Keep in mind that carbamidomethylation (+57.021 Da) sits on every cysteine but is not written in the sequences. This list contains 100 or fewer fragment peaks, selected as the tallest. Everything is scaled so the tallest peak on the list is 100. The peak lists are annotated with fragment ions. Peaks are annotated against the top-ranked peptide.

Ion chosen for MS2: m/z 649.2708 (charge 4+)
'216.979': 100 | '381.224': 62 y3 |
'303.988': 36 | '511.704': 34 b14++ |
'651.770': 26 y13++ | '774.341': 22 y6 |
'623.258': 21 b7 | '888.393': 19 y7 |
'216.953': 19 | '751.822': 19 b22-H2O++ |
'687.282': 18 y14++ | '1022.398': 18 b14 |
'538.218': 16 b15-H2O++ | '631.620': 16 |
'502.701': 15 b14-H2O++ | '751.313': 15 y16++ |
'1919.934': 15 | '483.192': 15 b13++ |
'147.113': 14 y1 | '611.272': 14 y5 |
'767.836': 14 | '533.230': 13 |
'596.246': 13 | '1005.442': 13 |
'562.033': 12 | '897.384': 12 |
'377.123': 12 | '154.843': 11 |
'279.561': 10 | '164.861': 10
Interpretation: AGDQHGGGGGGGGGAGAAGGGGGENYDDPHK (prob. 0.90)
Modifications: none; Monoisotopic mass: 2593.0562 Da; Precursor error: -0.8 ppm; Matched intensity: 52%; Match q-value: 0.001; Organism: Bos taurus; Observed mass: 2593.054 Da; Peptide ends: one end was not made by the enzyme; Residues the ladder does not order: A1-G7, G16-A17, G19-E24, P29-H30

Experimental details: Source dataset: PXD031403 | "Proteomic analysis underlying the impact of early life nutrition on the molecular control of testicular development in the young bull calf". Organism: Bos taurus. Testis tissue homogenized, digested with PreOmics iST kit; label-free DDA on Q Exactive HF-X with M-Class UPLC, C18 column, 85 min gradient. Sample details: material: testes parenchyma. Enzyme used for proteolysis: trypsin. Method used for fragmentation: HCD.